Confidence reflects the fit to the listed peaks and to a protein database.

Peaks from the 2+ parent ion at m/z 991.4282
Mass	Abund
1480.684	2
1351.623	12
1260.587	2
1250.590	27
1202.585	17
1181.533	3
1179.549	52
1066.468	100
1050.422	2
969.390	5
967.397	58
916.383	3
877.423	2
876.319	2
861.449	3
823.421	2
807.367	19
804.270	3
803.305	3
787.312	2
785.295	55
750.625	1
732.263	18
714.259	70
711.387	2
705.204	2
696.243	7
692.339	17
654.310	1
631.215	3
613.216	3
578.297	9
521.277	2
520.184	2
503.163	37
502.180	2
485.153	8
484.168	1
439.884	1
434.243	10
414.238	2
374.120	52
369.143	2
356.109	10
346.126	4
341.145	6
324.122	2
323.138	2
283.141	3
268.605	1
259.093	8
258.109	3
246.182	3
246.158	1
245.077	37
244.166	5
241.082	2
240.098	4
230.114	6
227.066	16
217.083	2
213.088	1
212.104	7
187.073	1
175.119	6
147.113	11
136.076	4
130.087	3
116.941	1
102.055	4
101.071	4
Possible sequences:
#1 (ac)-SDEEQTAIVC(cam)DNGSGMVK: 0.99
Modified residues: acetylation on the N-terminus and carbamidomethylation on C10
Molecular formula: C78H128N22O34S2
Matched intensity: 88%
Order taken from the database: S1-D2, G15-M16
Annotated peaks:
mz,ion
101.07,imm. Q
102.06,a1
130.09,y1-17
147.11,y1
212.10,int(QT-18)
217.08,a2
227.07,b2-18
230.11,int(QT)
240.10,int(EQ-18)
241.08,int(EE-18)
245.08,b2
246.18,y2
258.11,int(EQ)
259.09,int(EE)
346.13,a3
356.11,b3-18
374.12,b3
414.24,int(QTAI)
434.24,y4
485.15,b4-18
502.18,int(DEEQ)
503.16,b4
521.28,y5
578.30,y6
613.22,b5-18
631.22,b5
692.34,y7
714.26,b6-18
732.26,b6
785.30,b7-18
803.31,b7
807.37,y8
916.38,b8
967.40,y9
1066.47,y10
1179.55,y11
1250.59,y12
1351.62,y13

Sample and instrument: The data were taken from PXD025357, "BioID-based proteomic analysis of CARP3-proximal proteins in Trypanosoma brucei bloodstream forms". The sample was prepared from Trypanosoma brucei. Conditions of this sample: material: cells; time: bloodstream form. Peptides were generated by digestion with trypsin. Spectra from Q Exactive. The peak lists were processed by MaxQuant, which moves fragments of known charge to their 1+ m/z.